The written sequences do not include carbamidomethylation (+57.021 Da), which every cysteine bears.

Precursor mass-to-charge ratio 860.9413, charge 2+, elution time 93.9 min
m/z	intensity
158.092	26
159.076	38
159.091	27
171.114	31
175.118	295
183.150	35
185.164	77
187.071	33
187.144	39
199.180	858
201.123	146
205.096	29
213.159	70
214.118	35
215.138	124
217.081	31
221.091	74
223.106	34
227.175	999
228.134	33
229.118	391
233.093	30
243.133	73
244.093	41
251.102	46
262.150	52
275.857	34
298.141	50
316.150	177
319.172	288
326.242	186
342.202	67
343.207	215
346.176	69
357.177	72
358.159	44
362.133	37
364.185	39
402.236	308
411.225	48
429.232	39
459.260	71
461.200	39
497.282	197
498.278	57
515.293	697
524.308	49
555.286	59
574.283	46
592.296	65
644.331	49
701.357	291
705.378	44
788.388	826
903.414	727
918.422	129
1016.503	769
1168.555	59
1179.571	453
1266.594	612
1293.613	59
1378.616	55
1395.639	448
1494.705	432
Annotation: y1-NH3 = 158.092, int GE-CO = 159.076, y1 = 175.118, int IV-CO = 185.164, int GE = 187.071, a2 = 199.180, int VE-CO = 201.123, int IV = 213.159, int ES = 217.081, int SY-CO = 223.106, b2 = 227.175, int VE = 229.118, int SY-H2O = 233.093, int SY = 251.102, y2 = 262.150, int VES-H2O = 298.141, int VES = 316.150, y3 = 319.172, b3 = 326.242, int IVE = 342.202, int SYL-H2O = 346.176, int SYL = 364.185, int IVES = 429.232, y5-H2O = 497.282, y5 = 515.293, b5-H2O = 524.308, y6 = 644.331, y7 = 701.357, b6 = 705.378, y8 = 788.388, y9 = 903.414, y10 = 1016.503, y11 = 1179.571, y12 = 1266.594, y13-NH3 = 1378.616, y13 = 1395.639, y14 = 1494.705
Hits:
#1 LIVESYLDSGEPVGSR: 99%
Chemical formula: C75H121N19O27
Calculated mass: 1719.8679 Da
Cleavages seen: 13 of 15
Protein: Heat-inducible transcription repressor HrcA (hrcA, Q5LWF5)
Organism: Ruegeria pomeroyi
Residues the ladder does not order: P12-V13

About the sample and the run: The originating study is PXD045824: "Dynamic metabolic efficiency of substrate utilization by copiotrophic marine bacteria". The study covers Alteromonas macleodii and Ruegeria pomeroyi DSS-3. The sample: strain: DSS-3; material: cells; medium: acetate. Enzyme used for proteolysis: trypsin. What were the spectra measured on? Orbitrap Fusion.